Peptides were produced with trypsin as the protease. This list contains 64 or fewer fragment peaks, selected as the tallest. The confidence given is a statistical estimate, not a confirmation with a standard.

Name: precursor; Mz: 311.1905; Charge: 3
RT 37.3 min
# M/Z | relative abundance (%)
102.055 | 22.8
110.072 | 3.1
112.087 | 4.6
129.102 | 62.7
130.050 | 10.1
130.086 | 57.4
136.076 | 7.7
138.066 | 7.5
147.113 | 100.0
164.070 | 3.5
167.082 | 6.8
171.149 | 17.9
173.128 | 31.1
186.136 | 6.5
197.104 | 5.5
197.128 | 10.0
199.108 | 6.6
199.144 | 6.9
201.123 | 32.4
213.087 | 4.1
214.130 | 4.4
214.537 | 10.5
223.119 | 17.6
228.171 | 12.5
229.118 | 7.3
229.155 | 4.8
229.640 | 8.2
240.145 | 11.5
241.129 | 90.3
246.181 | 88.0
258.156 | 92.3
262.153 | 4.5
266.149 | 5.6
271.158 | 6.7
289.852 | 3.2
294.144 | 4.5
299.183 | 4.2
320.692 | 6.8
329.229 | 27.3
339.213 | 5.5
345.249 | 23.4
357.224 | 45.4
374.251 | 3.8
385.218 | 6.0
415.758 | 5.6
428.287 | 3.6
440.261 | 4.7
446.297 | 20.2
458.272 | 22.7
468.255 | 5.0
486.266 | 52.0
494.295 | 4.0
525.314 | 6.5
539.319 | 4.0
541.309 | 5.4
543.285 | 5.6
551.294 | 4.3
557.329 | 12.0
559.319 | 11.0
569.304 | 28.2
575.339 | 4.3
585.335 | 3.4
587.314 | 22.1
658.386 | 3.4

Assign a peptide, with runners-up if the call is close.
- TVRTEVVK (prob. 99%)

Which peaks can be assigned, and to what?
ion	m/z
immonium E	102.055
immonium R-NH3	112.087
y1-H2O	129.102
y1-NH3	130.086
y1	147.113
VV-CO internal	171.149
y3²⁺	173.128
VV internal	199.144
b2	201.123
y2-H2O	228.171
EV internal	229.118
y2-NH3	229.155
b4²⁺	229.640
RT-H2O internal	240.145
y2	246.181
RT internal	258.156
a3	329.229
b3-H2O	339.213
y3	345.249
b3	357.224
y7²⁺	415.758
b4-H2O	440.261
b4	458.272
VRTE internal	486.266
y5-H2O	557.329
a5	559.319
b5-H2O	569.304
y5	575.339
b5	587.314

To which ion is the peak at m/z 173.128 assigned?
The signal at m/z 173.128 is annotated y3²⁺: the last 3 residues (VVK), charge 2+.

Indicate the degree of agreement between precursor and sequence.
The m/z should be 311.1906 in theory, so the error is -0.2 ppm.

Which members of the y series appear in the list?
y1, y2, y3, y5 and y7.

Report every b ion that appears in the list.
b2, b3, b4 and b5.